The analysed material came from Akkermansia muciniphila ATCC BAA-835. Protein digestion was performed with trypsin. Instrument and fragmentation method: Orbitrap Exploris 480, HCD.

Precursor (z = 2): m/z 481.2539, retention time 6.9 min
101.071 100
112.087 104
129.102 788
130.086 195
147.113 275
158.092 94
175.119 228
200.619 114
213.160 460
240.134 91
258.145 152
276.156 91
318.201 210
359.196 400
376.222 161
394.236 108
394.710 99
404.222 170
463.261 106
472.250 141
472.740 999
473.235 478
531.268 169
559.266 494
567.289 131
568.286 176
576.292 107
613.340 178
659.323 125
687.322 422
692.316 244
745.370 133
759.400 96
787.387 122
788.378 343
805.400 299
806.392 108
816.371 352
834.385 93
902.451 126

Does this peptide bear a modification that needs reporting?
Yes - propionamide on C7.

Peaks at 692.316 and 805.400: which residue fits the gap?
Between the peaks lies a gap of 113.084, matching leucine or isoleucine (L/I), for which the residue mass is 113.084.

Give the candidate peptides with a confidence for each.
RISQAGC(pam)R
Probability correct: 90%
Close rivals: -

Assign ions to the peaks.
m/z 101.071: immonium Q
m/z 112.087: immonium R-NH3
m/z 158.092: y1-NH3
m/z 175.119: y1
m/z 472.250: p-H2O^2+
m/z 472.740: p-NH3^2+
m/z 613.340: b6
m/z 692.316: y6
m/z 787.387: b7
m/z 788.378: y7-NH3
m/z 805.400: y7

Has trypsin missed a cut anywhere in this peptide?
missed=1; after R1.

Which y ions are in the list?
y1, y6 and y7.

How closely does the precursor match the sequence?
Against the calculated m/z of 481.2534, the error is +0.9 ppm.

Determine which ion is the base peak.
m/z 472.740 = p-NH3^2+; the whole peptide after loss of ammonia.